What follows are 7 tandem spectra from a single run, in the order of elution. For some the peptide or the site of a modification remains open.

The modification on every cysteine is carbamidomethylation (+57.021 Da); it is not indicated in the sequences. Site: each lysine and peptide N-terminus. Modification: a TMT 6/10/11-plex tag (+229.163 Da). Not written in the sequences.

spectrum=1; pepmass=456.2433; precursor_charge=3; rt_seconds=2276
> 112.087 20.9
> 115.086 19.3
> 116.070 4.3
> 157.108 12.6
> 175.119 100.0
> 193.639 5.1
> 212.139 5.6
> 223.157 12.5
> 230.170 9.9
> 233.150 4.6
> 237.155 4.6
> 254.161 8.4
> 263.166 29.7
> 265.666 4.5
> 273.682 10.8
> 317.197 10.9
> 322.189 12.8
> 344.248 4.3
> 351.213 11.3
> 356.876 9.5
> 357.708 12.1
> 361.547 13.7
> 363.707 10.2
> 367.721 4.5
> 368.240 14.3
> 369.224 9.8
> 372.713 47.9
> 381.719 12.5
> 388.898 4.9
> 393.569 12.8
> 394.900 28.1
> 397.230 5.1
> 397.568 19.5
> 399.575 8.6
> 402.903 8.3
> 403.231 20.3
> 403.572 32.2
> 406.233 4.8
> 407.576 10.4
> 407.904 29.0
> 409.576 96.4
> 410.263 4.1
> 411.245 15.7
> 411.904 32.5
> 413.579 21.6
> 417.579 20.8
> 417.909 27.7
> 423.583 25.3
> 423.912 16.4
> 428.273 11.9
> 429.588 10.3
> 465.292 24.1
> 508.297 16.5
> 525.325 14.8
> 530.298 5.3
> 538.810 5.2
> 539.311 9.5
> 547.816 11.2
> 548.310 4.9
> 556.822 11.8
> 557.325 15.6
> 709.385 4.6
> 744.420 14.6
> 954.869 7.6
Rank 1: RSTST[Phospho]PPRR, 75%; RSTS[Phospho]TPPRR, 10%; RST[Phospho]STPPRR, 5%
Same sequence; the site is what is uncertain.
Taxon: Chlamydomonas reinhardtii
Peak assignments, assuming the first: [(112.087, "imm(R-NH3)"), (157.108, "y1-H2O"), (175.119, "y1"), (193.639, "b1²⁺"), (230.170, "whole tag"), (237.155, "b2²⁺"), (263.166, "y4²⁺"), (322.189, "b4-H2O²⁺"), (351.213, "int. PPR"), (372.713, "b5-H3PO4²⁺"), (410.263, "y3-H2O"), (411.245, "y3-NH3"), (423.583, "parent-H3PO4³⁺"), (428.273, "y3"), (508.297, "y4-NH3"), (525.325, "y4"), (547.816, "b8-H3PO4²⁺"), (557.325, "b3-NH3"), (744.420, "b5-H3PO4")]

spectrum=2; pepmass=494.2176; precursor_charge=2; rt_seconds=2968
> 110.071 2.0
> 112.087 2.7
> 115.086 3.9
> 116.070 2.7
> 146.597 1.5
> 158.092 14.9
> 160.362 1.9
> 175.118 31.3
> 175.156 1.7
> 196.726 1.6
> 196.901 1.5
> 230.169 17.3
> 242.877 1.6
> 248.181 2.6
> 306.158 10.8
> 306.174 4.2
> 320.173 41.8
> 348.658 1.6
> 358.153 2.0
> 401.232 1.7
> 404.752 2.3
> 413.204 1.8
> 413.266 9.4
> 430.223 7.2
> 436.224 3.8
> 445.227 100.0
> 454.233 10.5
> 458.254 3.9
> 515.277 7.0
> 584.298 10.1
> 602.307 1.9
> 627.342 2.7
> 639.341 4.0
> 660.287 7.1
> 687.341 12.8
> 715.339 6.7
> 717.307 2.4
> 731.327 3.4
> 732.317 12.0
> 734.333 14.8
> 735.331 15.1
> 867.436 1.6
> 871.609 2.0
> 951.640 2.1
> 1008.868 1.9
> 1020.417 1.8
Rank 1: GGGGGS[Phospho]MR, 99%
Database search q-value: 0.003
Peak assignments: [(112.087, "imm(R-NH3)"), (158.092, "y1-NH3"), (175.118, "y1"), (230.169, "whole tag"), (306.158, "y2"), (401.232, "b3"), (445.227, "parent-H3PO4²⁺"), (458.254, "b4"), (515.277, "b5"), (584.298, "b6-H3PO4"), (715.339, "b7-H3PO4")]

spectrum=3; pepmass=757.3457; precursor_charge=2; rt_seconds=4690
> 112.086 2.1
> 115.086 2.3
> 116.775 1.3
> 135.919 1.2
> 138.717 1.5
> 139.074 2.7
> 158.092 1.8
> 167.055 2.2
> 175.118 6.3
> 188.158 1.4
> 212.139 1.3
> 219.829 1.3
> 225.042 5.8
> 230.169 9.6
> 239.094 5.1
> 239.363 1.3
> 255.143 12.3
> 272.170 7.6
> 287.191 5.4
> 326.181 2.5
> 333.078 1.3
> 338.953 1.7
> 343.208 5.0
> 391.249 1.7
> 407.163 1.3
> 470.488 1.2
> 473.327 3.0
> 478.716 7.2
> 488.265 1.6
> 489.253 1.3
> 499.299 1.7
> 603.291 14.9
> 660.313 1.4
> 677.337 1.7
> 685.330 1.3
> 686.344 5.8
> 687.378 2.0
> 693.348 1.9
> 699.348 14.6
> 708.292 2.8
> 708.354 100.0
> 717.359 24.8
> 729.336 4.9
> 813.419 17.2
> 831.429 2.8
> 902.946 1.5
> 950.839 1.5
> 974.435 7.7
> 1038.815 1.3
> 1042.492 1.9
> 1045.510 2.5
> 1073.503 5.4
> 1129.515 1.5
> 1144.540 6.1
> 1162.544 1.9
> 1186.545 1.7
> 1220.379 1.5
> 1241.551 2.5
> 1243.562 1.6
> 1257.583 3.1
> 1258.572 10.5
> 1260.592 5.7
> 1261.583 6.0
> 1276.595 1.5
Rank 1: GSNDGS[Phospho]TSGVAPR, 95%
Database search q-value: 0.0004; Taxon: Chlamydomonas reinhardtii
Peak assignments: [(112.086, "imm(R-NH3)"), (158.092, "y1-NH3"), (175.118, "y1"), (230.169, "whole tag"), (255.143, "y2-NH3"), (272.170, "y2"), (287.191, "b1"), (326.181, "y3-NH3"), (343.208, "y3"), (488.265, "b3"), (499.299, "y5"), (603.291, "b4"), (660.313, "b5"), (687.378, "y7"), (708.354, "parent-H3PO4²⁺"), (729.336, "b6-H3PO4"), (813.419, "y9-H3PO4"), (974.435, "b9-H3PO4"), (1042.492, "y11-H3PO4"), (1073.503, "b10-H3PO4"), (1129.515, "y12-H3PO4"), (1144.540, "b11-H3PO4")]

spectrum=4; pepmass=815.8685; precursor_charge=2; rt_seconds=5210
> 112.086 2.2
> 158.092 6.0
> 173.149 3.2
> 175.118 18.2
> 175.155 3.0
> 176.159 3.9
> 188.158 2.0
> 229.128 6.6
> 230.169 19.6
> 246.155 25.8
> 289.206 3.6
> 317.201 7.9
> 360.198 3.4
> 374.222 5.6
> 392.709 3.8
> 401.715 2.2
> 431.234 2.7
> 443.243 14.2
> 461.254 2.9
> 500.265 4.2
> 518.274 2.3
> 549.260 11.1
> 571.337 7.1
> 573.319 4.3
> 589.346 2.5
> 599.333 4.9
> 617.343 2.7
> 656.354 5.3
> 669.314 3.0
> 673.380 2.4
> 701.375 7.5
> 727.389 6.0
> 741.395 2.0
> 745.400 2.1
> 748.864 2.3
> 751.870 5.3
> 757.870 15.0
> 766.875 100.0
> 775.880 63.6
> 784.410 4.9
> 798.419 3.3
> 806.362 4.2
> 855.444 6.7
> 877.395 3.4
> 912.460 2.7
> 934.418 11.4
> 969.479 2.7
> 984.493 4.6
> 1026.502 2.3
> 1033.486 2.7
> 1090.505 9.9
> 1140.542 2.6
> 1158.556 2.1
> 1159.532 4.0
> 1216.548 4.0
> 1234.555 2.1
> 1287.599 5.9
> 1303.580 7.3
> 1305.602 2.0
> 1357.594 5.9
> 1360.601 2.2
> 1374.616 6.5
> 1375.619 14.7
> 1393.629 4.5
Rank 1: SGS[Phospho]GVGAGAESSEAR, 99%
Taxon: Chlamydomonas reinhardtii
Peak assignments: [(112.086, "imm(R-NH3)"), (158.092, "y1-NH3"), (175.118, "y1"), (229.128, "y2-NH3"), (230.169, "whole tag"), (246.155, "y2"), (289.206, "a1"), (317.201, "b1"), (374.222, "b2"), (443.243, "b3-H3PO4"), (500.265, "b4-H3PO4"), (549.260, "y5"), (599.333, "b5-H3PO4"), (656.354, "b6-H3PO4"), (727.389, "b7-H3PO4"), (766.875, "parent-H3PO4²⁺"), (784.410, "b8-H3PO4"), (806.362, "y8"), (855.444, "b9-H3PO4"), (877.395, "y9"), (934.418, "y10"), (984.493, "b10-H3PO4"), (1033.486, "y11"), (1090.505, "y12"), (1158.556, "b12-H3PO4"), (1159.532, "y13-H3PO4"), (1216.548, "y14-H3PO4"), (1287.599, "b13-H3PO4")]

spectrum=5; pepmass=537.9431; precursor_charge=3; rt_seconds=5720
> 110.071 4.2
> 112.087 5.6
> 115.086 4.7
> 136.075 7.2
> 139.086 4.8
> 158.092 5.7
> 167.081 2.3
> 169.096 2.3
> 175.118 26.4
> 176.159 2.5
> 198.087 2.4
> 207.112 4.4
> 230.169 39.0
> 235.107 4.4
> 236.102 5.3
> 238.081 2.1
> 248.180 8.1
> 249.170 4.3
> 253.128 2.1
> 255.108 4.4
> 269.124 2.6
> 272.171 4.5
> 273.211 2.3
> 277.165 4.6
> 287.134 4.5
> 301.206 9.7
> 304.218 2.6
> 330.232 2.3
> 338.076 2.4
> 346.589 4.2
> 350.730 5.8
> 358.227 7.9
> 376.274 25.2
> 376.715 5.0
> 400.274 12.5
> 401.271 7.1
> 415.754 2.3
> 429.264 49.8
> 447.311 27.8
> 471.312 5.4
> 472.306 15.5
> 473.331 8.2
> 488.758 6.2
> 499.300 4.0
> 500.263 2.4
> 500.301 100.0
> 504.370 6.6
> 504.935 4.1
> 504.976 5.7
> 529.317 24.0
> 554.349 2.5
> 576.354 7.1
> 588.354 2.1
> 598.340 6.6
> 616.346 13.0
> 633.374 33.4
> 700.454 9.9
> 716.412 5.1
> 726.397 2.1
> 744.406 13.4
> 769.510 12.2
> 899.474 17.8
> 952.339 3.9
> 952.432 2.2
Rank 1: GAAAPS[Phospho]SQGEAK, 60%; GAAAPSS[Phospho]QGEAK, 35%
Same sequence; the site is what is uncertain.
Taxon: Chlamydomonas reinhardtii
Peak assignments, assuming the first: [(169.096, "int. AP"), (230.169, "whole tag"), (330.232, "a2"), (358.227, "b2"), (376.274, "y1"), (401.271, "a3"), (429.264, "b3"), (447.311, "y2"), (472.306, "a4"), (500.301, "b4"), (576.354, "y3"), (616.346, "y4-NH3"), (633.374, "y4"), (744.406, "y5-NH3")]

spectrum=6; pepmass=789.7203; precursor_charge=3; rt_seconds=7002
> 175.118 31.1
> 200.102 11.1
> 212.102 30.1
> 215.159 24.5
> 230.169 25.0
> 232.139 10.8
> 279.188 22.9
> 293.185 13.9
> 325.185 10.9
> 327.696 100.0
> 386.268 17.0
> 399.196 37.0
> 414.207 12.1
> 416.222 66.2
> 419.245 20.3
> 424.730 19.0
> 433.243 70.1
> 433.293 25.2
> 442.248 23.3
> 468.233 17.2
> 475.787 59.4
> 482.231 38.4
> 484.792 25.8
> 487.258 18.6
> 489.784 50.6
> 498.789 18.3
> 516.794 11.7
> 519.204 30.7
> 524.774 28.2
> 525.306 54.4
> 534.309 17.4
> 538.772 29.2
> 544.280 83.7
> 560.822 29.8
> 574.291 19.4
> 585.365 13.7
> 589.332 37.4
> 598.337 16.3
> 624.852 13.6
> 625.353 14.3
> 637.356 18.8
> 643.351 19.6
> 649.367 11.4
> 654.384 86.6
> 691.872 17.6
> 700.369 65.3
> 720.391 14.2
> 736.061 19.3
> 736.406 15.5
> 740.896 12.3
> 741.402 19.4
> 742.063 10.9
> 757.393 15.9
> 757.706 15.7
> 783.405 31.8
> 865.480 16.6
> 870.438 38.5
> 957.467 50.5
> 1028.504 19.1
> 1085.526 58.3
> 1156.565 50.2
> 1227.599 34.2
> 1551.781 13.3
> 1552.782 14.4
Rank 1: RAQS[Phospho]PNLAAGASSM[Oxidation]GVGAPSGR, 99%
Taxon: Chlamydomonas reinhardtii
Peak assignments: [(175.118, "y1"), (200.102, "y4-NH3²⁺"), (212.102, "int. PN"), (230.169, "whole tag"), (232.139, "y2"), (293.185, "b3²⁺"), (325.185, "int. PNL"), (327.696, "b4-H3PO4²⁺"), (386.268, "b1"), (399.196, "y4-NH3"), (416.222, "y4"), (433.243, "b6-H3PO4²⁺"), (482.231, "b6²⁺"), (487.258, "y5"), (489.784, "b7-H3PO4²⁺"), (525.306, "b8-H3PO4²⁺"), (538.772, "b7²⁺"), (544.280, "y6"), (560.822, "b9-H3PO4²⁺"), (574.291, "b8²⁺"), (585.365, "b3"), (589.332, "b10-H3PO4²⁺"), (624.852, "b11-H3PO4²⁺"), (625.353, "b11-H3PO4²⁺+i"), (643.351, "y7"), (654.384, "b4-H3PO4"), (700.369, "y8"), (783.405, "y9-CH4SO"), (865.480, "b6-H3PO4"), (870.438, "y10-CH4SO"), (957.467, "y11-CH4SO"), (1028.504, "y12-CH4SO"), (1085.526, "y13-CH4SO"), (1156.565, "y14-CH4SO"), (1227.599, "y15-CH4SO"), (1551.781, "y18-CH4SO"), (1552.782, "y18-CH4SO+i")]

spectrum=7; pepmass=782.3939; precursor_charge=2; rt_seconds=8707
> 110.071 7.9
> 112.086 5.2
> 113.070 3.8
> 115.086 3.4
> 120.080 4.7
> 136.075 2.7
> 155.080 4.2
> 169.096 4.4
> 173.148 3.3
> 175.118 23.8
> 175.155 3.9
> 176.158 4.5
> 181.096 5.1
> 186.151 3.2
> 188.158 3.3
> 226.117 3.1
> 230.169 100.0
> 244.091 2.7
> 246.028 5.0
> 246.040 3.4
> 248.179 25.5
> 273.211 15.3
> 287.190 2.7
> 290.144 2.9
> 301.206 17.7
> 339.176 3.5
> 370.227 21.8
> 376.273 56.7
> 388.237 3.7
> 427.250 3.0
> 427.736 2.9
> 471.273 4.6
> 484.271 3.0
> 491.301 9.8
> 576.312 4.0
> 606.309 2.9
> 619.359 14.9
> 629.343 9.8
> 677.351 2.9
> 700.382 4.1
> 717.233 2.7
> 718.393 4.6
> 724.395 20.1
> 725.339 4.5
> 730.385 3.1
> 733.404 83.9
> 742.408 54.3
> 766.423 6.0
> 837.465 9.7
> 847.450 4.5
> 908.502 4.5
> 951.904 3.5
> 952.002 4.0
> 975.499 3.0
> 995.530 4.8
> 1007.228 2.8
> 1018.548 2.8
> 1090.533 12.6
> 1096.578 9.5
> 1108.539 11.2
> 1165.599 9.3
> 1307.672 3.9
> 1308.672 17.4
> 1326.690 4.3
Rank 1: AS[Phospho]TSAAFQDK, 80%; AST[Phospho]SAAFQDK, 15%
Same sequence; the site is what is uncertain.
Taxon: Chlamydomonas reinhardtii
Peak assignments, assuming the first: [(120.080, "imm(F)"), (230.169, "whole tag"), (244.091, "int. QD"), (273.211, "a1"), (301.206, "b1"), (370.227, "b2-H3PO4"), (376.273, "y1"), (471.273, "b3-H3PO4"), (491.301, "y2"), (619.359, "y3"), (629.343, "b5-H3PO4"), (700.382, "b6-H3PO4"), (733.404, "parent-H3PO4²⁺"), (766.423, "y4"), (837.465, "y5"), (847.450, "b7-H3PO4"), (908.502, "y6"), (975.499, "b8-H3PO4"), (995.530, "y7"), (1090.533, "b9-H3PO4"), (1096.578, "y8"), (1165.599, "y9-H3PO4")]

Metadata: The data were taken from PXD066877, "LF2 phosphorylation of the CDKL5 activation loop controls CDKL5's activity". The sample material stems from Chlamydomonas reinhardtii. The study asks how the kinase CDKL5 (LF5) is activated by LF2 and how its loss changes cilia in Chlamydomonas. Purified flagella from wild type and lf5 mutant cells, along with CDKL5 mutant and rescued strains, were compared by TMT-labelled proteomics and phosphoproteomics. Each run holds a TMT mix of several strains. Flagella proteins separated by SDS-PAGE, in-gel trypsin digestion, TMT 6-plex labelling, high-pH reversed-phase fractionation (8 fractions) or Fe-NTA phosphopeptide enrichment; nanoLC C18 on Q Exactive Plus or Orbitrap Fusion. The sample: method: TMT 6-plex, Q Exactive Plus. Digest: trypsin. MS/MS fragmentation: HCD.